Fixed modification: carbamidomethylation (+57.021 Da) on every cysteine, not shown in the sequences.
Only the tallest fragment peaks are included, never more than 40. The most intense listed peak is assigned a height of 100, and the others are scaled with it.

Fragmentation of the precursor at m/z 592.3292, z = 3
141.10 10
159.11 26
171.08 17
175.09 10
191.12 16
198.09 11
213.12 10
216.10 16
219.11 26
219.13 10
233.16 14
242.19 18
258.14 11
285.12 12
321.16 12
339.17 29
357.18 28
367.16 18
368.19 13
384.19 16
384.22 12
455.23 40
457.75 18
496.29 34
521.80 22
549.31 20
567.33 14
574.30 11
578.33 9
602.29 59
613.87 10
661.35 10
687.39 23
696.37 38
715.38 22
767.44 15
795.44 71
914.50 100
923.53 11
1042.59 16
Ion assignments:
219.13: y2 +VT
661.35: y6
914.50: y9 +PGV
457.75: y9++
1042.59: y10 +K
521.80: y10++
687.39: y13++ +AFI
216.10: b2 +QS
198.09: b2-H2O
285.12: b3-H2O
384.19: b4-H2O
455.23: b5-H2O
602.29: b6-H2O
715.38: b7-H2O
191.12: int AF-CO
219.11: int AF
242.19: int IK
258.14: int SVA
368.19: int PGVN
496.29: int PGVNK
567.33: int PGVNKA
Candidate peptides:
- QSSVAFIKPGVNKAEVT, probability 90%
Theoretical neutral mass: 1773.9625 Da
Precursor error: +1.8 ppm
Cleavages seen: 6 of 16
From protein: SLAM family member 5 (Cd84, Q18PI6)
Neutral mass: 1773.966 Da
Order taken from the database: Q1-S2, S3-V4, A5-I7, P9-V11, N12-E15, V16-T17

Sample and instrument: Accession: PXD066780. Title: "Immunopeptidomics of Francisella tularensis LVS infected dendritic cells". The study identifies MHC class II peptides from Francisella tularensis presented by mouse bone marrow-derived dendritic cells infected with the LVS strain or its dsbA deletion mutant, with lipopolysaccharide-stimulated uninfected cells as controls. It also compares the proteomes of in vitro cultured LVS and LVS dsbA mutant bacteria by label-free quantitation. MHC-II (I-Ab) complexes were immunoprecipitated with Y-3P antibody, acid-eluted and cleaned by SCX and C18 solid-phase extraction. Bacterial pellets were lysed in SDC and digested with Lys-C/trypsin. Nano-LC C18 reversed phase with positive-mode HCD DDA on a Q Exactive. No protease step here; the peptides were measured undigested. Mass spectrometer: Q Exactive.